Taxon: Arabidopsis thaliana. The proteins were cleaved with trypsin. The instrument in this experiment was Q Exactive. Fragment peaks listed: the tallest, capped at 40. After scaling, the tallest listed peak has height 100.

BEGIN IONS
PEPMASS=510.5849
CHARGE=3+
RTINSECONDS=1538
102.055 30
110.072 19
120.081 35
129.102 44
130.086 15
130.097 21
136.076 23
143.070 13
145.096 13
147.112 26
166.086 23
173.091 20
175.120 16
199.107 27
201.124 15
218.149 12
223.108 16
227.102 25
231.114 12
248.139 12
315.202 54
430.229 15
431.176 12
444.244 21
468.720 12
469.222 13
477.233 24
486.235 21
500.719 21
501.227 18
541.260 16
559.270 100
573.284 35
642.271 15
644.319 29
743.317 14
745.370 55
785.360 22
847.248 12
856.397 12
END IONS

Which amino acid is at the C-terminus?
It is lysine (K).

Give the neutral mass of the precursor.
Take the m/z, subtract 1.00728, multiply what remains by 3, and you get 1528.733 Da.

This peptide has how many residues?
It has 14 residues.

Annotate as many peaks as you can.
y1+: 147.112
y2+: 218.149
y3+: 315.202
y4+: 444.244
y5+: 573.284
y6+: 644.319
y7+: 745.370
y9++: 486.235
b4+: 430.229
b5+: 559.270
b7+: 785.360
y1-H2O+: 129.102
y1-NH3+: 130.086
y2-NH3+: 201.124
y8-H2O+: 856.397
y9-H2O++: 477.233
b5-H2O+: 541.260
int(TA-CO): 145.096
int(TA): 173.091
int(EP-CO): 199.107
int(EP): 227.102
int(TEAE): 431.176
Imm-E: 102.055

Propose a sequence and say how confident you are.
KTEAEPETAEEPAK
How sure: 99%

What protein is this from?
Probable nucleolar protein 5-1 (NOP5-1, O04658), residues 486 to 499; the same sequence is also encoded elsewhere (other genes: 2).

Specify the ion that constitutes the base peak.
The m/z 559.270 peak is b5+, meaning the first 5 residues (KTEAE), charge 1+.

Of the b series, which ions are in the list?
b4, b5 and b7.

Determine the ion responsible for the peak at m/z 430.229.
At m/z 430.229 the ion is b4+, which denotes the first 4 residues (KTEA), charge 1+.